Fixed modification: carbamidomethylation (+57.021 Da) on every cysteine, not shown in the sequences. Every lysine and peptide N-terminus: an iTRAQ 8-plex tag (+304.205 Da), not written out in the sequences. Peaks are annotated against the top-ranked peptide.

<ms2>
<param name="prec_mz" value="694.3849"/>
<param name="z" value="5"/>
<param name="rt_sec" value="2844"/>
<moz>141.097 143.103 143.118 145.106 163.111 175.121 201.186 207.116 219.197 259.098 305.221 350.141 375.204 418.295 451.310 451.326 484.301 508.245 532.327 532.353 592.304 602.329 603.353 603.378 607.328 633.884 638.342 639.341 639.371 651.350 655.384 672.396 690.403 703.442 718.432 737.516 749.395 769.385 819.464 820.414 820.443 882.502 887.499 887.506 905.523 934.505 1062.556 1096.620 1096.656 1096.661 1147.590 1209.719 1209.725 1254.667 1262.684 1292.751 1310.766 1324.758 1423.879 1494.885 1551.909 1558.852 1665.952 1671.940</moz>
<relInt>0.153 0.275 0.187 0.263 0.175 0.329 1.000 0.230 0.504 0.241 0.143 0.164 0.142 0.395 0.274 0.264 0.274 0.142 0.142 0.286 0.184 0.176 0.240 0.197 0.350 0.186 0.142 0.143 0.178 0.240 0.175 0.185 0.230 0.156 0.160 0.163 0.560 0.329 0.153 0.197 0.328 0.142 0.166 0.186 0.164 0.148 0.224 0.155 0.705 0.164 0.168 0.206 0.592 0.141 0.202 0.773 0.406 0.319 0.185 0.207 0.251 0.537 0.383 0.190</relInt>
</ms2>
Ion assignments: 175.121 is y1 +R, 508.245 is y4 +EFG, 607.328 is y5 +V, 1324.758 is y9, 1558.852 is y11 +SF, 1671.940 is y12 +L, 737.516 is b1 +K, 484.301 is b3^2 +TE, 1096.656 is b4 +E, 1209.725 is b5 +I, 1310.766 is b6 +T, 1423.879 is b7 +L, 1494.885 is b8 +A, 1551.909 is b9 +G, 1665.952 is b10 +N, 1292.751 is b6-H2O, 703.442 is b7-H2O^2
Suggested sequence: KTEEITLAGNMLSFDIGKVEFGR (confidence 99%)
Calculated mass: 3466.9262 Da | Mass error: -11.0 ppm | Intensity explained: 35% | Cleavages seen: 15 of 22 | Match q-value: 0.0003

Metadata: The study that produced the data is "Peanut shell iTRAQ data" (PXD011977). organism=Arachis hypogaea. Conditions of this sample: run type: fraction series; material: shell; extract: high-pH reversed-phase peptide fraction; itraq channels: mixed treatment conditions. The protease used was trypsin. MS/MS acquired on TripleTOF 5600.